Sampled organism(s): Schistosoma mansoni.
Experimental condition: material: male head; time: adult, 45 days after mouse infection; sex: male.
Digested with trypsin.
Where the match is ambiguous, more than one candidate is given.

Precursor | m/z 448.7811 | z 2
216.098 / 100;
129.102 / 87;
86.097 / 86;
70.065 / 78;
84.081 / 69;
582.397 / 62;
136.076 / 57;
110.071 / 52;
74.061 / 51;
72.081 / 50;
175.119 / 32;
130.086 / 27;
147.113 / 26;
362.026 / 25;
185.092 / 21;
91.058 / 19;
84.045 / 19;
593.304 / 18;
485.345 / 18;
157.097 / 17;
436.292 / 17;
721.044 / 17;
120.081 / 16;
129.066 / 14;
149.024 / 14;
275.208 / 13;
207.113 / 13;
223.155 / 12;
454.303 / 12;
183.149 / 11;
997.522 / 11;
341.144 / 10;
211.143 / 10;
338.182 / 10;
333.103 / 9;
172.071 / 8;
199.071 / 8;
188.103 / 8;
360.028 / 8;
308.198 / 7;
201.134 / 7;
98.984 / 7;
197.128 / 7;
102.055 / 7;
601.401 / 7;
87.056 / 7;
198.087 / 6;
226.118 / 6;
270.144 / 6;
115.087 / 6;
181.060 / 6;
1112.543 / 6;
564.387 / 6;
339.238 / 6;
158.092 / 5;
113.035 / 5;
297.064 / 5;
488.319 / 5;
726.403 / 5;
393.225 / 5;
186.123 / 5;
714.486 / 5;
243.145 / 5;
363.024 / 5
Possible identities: {"TNVPPLKK": "99%"}
Modifications: none
Monoisotopic mass: 895.5491 Da
Mass error: -1.6 ppm
Share of listed intensity explained: 59%
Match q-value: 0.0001
Measured neutral mass: 895.548 Da
Peak annotations: y1 (147.113); y2 (275.208); y4 (485.345); y5 (582.397); b2 (216.098); y1-H2O (129.102); y1-NH3 (130.086); b2-H2O (198.087); b2-NH3 (199.071); a1 (74.061); a2 (188.103); internal-PL-CO (183.149); internal-VP (197.128); internal-PL (211.143); internal-PPL (308.198); internal-PLK (339.238); internal-PPLK (436.292); Imm-P (70.065); Imm-V (72.081); Imm-K-NH3 (84.081); Imm-L/I (86.097); Imm-N (87.056)